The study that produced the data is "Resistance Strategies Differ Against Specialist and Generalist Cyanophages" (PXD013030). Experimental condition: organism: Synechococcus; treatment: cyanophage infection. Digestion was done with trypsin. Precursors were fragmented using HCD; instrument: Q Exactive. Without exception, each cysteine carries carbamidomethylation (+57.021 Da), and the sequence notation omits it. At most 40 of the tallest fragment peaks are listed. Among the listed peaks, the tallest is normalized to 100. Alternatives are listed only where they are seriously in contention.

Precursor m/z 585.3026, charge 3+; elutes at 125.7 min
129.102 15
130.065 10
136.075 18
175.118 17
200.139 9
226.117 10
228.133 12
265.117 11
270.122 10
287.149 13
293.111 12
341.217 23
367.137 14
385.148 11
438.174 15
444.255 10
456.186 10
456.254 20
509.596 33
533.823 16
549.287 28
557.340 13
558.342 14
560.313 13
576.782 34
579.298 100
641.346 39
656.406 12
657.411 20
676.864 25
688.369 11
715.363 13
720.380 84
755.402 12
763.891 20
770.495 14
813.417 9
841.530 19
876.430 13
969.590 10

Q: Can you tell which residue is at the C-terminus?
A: R, that is, arginine.

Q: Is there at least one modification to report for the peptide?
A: None.

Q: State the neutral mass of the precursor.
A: The m/z less the proton mass (1.00728), all multiplied by 3, is 1752.886 Da.

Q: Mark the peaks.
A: 579.298 [precursor-H2O+++] | 720.380 [y14++] | 641.346 [y12++] | 549.287 [y10++] | 676.864 [y13++] | 456.254 [y8++] | 175.118 [y1] | 287.149 [a2] | 755.402 [y7] | 385.148 [b3-NH3] | 456.186 [b4-NH3] | 813.417 [y15++]

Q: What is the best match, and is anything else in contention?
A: QWSAIAADRPPEAVSR
Chance of being right: 99%

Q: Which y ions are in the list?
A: y1, y7, y8, y10, y12, y13, y14 and y15.

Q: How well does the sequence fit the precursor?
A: The calculated m/z is 585.3042, so the error is -2.7 ppm.